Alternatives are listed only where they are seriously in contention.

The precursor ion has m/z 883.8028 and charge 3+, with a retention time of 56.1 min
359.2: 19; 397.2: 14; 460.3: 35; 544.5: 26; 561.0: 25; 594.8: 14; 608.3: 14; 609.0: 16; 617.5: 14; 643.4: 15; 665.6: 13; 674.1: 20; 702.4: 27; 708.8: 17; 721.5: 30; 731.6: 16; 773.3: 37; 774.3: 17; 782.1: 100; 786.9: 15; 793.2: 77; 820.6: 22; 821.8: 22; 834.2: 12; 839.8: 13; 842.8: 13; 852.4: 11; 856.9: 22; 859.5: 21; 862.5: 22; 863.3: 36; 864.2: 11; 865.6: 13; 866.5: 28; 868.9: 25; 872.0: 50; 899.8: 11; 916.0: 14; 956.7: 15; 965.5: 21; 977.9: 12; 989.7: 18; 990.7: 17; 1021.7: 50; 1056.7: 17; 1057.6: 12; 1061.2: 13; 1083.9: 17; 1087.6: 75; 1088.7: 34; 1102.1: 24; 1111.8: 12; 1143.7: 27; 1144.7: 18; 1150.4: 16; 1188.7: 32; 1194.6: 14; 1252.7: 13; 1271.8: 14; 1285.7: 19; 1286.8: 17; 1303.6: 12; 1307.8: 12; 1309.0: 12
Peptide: GVATVHNTQLVLLDTPGIVIC(cam)N(deam)GEK
Confidence: 0.95
Monoisotopic mass: 2648.3844 Da | Precursor mass error: +0.8 ppm | Intensity explained: 40% | Backbone bonds with an ion: 9 of 24 | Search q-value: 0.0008 | Source protein: G domain-containing protein (Tb11.03.0660, Q387K3) | Location: 133-157
Ions assigned:
359.2: 19 ?; 397.2: 14 ?; 460.3: 35 ?; 544.5: 26 y10++; 561.0: 25 b11++; 594.8: 14 ?; 608.3: 14 y5; 609.0: 16 ?; 617.5: 14 b12++; 643.4: 15 ?; 665.6: 13 ?; 674.1: 20 b13++; 702.4: 27 ?; 708.8: 17 ?; 721.5: 30 y6; 731.6: 16 b14++; 773.3: 37 b15-H2O++; 774.3: 17 ?; 782.1: 100 b15++; 786.9: 15 ?; 793.2: 77 ?; 820.6: 22 y7; 821.8: 22 ?; 834.2: 12 ?; 839.8: 13 ?; 842.8: 13 ?; 852.4: 11 ?; 856.9: 22 ?; 859.5: 21 ?; 862.5: 22 ?; 863.3: 36 ?; 864.2: 11 ?; 865.6: 13 ?; 866.5: 28 ?; 868.9: 25 ?; 872.0: 50 ?; 899.8: 11 ?; 916.0: 14 ?; 956.7: 15 ?; 965.5: 21 b19++; 977.9: 12 ?; 989.7: 18 ?; 990.7: 17 ?; 1021.7: 50 b10 or b20++; 1056.7: 17 ?; 1057.6: 12 ?; 1061.2: 13 ?; 1083.9: 17 ?; 1087.6: 75 y10; 1088.7: 34 y10 isotope; 1102.1: 24 ?; 1111.8: 12 y20++; 1143.7: 27 ?; 1144.7: 18 ?; 1150.4: 16 b22-H2O++; 1188.7: 32 y11; 1194.6: 14 ?; 1252.7: 13 ?; 1271.8: 14 ?; 1285.7: 19 y12-H2O; 1286.8: 17 y12-H2O isotope; 1303.6: 12 ?; 1307.8: 12 ?; 1309.0: 12 ?

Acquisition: Sample from Trypanosoma brucei brucei TREU927. Sample conditions: strain: TREU927; material: affinity-purified mitoribosomal small subunit assembly intermediate. Peptides were generated by digestion with trypsin. The mass spectrometer was LTQ Orbitrap Elite. Fragment masses are of low resolution, good to about 0.5 m/z.